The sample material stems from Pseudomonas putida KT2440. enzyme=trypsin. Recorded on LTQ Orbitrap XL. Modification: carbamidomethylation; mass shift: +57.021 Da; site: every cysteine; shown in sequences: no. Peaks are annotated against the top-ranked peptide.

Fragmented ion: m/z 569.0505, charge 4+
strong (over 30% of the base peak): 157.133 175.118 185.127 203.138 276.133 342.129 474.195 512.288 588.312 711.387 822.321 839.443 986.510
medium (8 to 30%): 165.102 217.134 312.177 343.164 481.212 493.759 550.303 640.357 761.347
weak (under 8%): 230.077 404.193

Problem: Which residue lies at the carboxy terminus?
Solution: Arginine (R).

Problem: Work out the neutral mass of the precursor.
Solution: 2272.173 Da, where the mass equals 4 times (m/z − 1.00728).

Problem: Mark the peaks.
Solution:
* 157.133 = a2
* 711.387 = y6
* 276.133 = internal FQ
* 986.510 = y8
* 839.443 = y7
* 175.118 = y1
* 185.127 = b2
* 512.288 = y4
* 588.312 = b5
* 474.195 = internal PFND
* 493.759 = y8++
* 640.357 = y5
* 312.177 = y2
* 550.303 = y9++
* 404.193 = internal FQQ
* 230.077 = internal ND

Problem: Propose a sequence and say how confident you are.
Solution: ALFQQPFNDLLFQAQTVHR
Estimated confidence: 99%

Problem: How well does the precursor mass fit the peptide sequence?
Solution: The deviation from the calculated m/z of 569.0511 is -1.1 ppm.

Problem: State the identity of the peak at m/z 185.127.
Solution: m/z 185.127, ion b2, the first 2 residues (AL), charge 1+.